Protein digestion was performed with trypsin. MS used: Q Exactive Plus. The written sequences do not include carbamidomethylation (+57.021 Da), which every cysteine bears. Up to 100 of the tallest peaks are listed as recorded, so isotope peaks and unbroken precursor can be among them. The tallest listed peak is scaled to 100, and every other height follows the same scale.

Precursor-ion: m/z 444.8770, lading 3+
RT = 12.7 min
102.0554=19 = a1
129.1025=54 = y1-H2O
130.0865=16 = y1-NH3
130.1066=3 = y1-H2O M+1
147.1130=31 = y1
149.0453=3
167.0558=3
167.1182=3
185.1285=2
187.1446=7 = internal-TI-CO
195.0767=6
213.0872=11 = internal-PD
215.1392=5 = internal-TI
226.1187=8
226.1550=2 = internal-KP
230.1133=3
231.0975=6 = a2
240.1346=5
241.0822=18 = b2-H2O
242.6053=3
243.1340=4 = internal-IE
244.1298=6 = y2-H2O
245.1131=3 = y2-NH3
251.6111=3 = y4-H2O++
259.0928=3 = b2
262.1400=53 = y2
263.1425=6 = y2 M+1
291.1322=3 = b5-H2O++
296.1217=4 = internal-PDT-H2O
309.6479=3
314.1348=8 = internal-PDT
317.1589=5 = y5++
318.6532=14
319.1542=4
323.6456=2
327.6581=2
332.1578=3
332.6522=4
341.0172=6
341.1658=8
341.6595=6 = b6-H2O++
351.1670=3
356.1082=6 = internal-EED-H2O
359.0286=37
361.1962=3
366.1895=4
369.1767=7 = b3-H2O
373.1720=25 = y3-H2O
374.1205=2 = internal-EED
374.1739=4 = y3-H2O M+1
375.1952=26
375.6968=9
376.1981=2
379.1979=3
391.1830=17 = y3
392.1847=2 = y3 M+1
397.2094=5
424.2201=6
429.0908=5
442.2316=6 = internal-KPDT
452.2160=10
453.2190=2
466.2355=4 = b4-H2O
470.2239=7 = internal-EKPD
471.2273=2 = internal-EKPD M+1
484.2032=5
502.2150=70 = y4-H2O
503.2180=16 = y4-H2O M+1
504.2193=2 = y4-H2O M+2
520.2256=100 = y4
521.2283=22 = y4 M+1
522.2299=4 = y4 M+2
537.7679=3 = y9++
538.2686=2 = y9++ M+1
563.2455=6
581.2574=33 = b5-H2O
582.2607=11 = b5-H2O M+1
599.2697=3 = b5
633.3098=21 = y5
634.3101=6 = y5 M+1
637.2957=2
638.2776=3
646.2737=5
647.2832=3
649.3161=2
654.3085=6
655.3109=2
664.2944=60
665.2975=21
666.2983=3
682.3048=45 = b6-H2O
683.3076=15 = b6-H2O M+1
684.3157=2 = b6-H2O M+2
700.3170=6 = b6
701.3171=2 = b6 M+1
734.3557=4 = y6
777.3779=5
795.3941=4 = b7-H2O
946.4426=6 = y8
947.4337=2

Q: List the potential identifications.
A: EEKPDTIEEDK (confidence 99%)

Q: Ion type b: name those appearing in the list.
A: b2, b5 and b6.

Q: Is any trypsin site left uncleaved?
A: Count: 0.

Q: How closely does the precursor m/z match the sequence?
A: The error is -0.1 ppm relative to the theoretical m/z of 444.8770.

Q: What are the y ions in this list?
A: y1, y2, y3, y4, y5, y6, y8 and y9.